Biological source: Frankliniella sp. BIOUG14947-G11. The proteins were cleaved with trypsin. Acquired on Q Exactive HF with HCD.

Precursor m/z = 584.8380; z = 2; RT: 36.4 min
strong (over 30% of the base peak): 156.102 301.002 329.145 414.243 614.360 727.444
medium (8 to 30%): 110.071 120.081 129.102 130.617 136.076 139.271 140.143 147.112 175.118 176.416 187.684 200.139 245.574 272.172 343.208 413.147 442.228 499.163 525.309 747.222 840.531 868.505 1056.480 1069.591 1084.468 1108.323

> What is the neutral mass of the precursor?
With 1.00728 as the proton mass, (m/z − 1.00728) × 2 = 1167.661 Da.

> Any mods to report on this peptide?
The answer is yes: lactylation on K6.

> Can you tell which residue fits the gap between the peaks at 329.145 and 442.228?
The spacing of 113.083 matches leucine or isoleucine (L/I), whose residue mass is 113.084.

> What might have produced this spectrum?
VDNIIK(+72.02)AAPR
Probability: 90%

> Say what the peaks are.
175.118  y1
272.172  y2
329.145  b3
343.208  y3
414.243  y4
442.228  b4
614.360  y5
727.444  y6
840.531  y7
1069.591  y9

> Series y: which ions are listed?
y1, y2, y3, y4, y5, y6, y7 and y9.

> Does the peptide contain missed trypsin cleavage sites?
No missed cleavages.